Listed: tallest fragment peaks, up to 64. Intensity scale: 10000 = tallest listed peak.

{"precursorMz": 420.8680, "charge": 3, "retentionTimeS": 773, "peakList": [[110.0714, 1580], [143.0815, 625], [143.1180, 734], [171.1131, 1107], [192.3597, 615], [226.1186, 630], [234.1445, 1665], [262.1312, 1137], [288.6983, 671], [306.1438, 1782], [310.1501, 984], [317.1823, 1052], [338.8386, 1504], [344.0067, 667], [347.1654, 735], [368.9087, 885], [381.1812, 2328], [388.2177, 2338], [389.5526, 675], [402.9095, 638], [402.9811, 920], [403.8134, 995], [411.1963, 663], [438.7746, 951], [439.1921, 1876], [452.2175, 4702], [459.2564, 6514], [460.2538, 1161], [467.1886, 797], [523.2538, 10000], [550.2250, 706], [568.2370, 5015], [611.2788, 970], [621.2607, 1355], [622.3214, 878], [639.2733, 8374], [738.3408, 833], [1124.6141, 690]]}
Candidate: ATHEEAVAAM(ox)SK
Estimated confidence: very high
Other possibilities: none found
Modifications: oxidation on M10
Molecular formula: C51H85N15O20S
Monoisotopic mass: 1259.5816 Da
Intensity explained: 81%
Backbone bonds with an ion: 8 of 11
Source protein: Heterogeneous nuclear ribonucleoprotein F (HNRNPF, P52597)
Position in protein: 336-347
Species: Homo sapiens
Measured neutral mass: 1259.582 Da
Termini: one end was not made by the enzyme
Assigned peaks:
110.0714	Imm-H
143.0815	int. AA
143.1180	int. AV-CO
171.1131	int. AV
234.1445	y2
262.1312	y5^2
310.1501	b3
317.1823	y3-CH4SO
381.1812	y3
388.2177	y4-CH4SO
411.1963	a4
439.1921	b4
452.2175	y4
459.2564	y5-CH4SO
467.1886	int. HEEA
523.2538	y5
550.2250	b5-H2O
568.2370	b5
611.2788	a6
621.2607	b6-H2O
622.3214	y6
639.2733	b6
738.3408	b7

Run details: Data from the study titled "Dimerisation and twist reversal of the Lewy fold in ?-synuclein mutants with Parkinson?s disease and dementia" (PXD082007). Origin (species): Homo sapiens. Sample details: material: brain; extract: sarkosyl-insoluble fraction; method: label-free LC-MS/MS, Q Exactive Plus. The proteins were cleaved with trypsin. Note that fragmentation was by HCD.